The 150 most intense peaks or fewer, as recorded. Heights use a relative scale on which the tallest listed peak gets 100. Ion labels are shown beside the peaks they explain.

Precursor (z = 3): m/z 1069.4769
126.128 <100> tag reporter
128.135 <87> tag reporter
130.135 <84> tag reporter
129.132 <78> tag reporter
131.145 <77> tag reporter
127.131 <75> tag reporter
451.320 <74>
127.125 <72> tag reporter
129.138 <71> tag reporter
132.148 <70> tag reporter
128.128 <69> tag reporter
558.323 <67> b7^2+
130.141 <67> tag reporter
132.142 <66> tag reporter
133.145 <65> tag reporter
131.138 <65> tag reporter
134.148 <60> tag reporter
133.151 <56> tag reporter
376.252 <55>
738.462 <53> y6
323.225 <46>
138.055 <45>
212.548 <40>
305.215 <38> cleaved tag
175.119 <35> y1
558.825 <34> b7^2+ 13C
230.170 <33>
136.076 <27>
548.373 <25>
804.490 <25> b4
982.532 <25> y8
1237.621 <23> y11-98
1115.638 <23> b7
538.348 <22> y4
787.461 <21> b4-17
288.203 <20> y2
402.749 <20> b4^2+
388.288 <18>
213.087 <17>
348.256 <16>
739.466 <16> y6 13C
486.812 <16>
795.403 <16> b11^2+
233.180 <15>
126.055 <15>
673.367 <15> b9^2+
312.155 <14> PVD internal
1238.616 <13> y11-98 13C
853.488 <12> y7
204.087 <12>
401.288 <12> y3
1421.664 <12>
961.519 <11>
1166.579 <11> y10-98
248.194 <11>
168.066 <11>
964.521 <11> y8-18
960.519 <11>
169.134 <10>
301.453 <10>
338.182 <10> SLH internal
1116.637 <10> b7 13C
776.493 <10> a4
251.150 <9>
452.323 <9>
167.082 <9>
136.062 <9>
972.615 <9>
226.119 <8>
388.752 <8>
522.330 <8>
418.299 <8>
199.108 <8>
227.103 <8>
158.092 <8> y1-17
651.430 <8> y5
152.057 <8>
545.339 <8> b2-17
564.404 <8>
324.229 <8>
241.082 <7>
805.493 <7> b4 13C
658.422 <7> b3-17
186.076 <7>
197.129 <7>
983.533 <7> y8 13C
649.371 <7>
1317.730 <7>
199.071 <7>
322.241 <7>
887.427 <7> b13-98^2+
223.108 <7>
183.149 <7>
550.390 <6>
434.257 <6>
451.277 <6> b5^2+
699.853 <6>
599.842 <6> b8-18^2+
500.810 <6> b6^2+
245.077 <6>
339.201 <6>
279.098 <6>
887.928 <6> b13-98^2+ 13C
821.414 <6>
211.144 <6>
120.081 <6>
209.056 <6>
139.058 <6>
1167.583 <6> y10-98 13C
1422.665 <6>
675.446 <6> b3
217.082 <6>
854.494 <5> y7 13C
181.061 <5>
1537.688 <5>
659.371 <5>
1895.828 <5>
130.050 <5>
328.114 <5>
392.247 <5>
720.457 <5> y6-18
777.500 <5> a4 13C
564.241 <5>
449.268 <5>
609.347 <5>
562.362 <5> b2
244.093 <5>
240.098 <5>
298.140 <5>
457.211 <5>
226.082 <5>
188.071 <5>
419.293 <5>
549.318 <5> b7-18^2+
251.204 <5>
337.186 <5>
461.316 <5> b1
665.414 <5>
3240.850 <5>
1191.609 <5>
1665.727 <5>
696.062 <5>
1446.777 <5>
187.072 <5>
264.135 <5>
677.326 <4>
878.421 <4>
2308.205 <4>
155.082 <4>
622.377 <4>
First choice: (+304.21)-RTLEPVDTEEDS(+79.97)DAS(+79.97)DEDSLHLLR (prob. 95%)
Chemical formula: C120[13C]7H207N33[15N]2O57P2
Calculated mass: 3205.4026 Da
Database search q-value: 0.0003
Protein match: Periodic tryptophan protein 2 homolog (Pwp2, Q8BU03)
Residues: 884-907
Observed mass: 3205.409 Da
Order not shown by the fragments: T8-E9, E10-D11, S12-D16

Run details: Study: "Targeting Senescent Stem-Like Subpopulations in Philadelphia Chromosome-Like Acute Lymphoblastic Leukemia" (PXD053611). The material is from Mus musculus. The sample: run type: fraction series; material: leukemia cells from xenograft; health: CRLF2-rearranged Ph-like B-cell acute lymphoblastic leukemia; treatment: ruxolitinib in vivo; extract: TiO2 phosphopeptide enrichment; mixed channels: ruxolitinib 0, 3, 7, 28, 56 days in two xenograft models; fraction: 20. Peptides were produced with trypsin as the protease. The fragmentation method was HCD, and the measurements were made on Q Exactive HF.